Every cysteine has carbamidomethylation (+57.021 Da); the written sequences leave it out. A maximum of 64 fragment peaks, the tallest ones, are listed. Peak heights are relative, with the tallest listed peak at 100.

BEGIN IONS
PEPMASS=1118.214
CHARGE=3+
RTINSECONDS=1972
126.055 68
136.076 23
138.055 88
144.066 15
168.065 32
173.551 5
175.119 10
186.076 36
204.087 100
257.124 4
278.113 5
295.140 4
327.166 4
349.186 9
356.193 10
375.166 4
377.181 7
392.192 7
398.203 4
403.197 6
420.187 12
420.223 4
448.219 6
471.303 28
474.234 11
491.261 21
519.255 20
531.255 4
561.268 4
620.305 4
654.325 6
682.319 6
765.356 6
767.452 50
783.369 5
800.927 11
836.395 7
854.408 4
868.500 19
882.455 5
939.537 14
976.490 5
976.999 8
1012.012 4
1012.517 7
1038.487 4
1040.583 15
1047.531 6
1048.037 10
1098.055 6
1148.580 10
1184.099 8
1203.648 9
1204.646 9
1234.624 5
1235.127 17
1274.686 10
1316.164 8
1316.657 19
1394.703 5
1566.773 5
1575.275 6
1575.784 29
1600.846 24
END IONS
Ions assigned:
- 175.119: y1 +R
- 471.303: y4 +PAK
- 767.452: y7 +PAQ
- 868.500: y8 +T
- 939.537: y9 +A
- 1040.583: y10 +T
- 1203.648: y11 +Y
- 1274.686: y12 +A
- 1600.846: y15 +PTQ
- 800.927: y15++
- 882.455: y16++ +Y
- 976.490: y18++ +TS
- 1012.012: y19++ +A
- 1047.531: y20++ +A
- 1098.055: y21++ +T
- 1148.580: y22++ +T
- 1184.099: y23++ +A
- 1234.624: y24++ +T
- 1316.164: y25++ +Y
- 420.187: b5
- 519.255: b6 +V
- 682.319: b7 +Y
- 783.369: b8 +T
- 854.408: b9 +A
- 765.356: b8-H2O
- 836.395: b9-H2O
- 1038.487: b11-H2O
- 392.192: a5
- 491.261: a6
- 654.325: a7
- 138.055: ox HexNAc fragment
- 144.066: ox HexNAc fragment
- 168.065: ox HexNAc-2H2O
- 186.076: ox HexNAc-H2O
- 204.087: ox HexNAc
- 1575.275: Y0++
- 278.113: int(YGG)
- 327.166: int(PTQ)
- 377.181: int(YGGV)
- 398.203: int(PTQA)
- 561.268: int(PTQAY)
- 136.076: imm. Y
- 976.999: y18++ M+1
- 1012.517: y19++ M+1
- 1048.037: y20++ M+1
- 1204.646: y11 M+1
- 1316.657: y25++ M+1
Possible identities:
* AAYGGVYTATTAATSYPTQAYTATPAQPAKR with O-linked sugar of composition HexNAc1 (+203.079 Da) (unlocalised)	0.90
Observed mass: 3351.620 Da

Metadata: The digestion used trypsin. The instrument in this experiment was Orbitrap Fusion.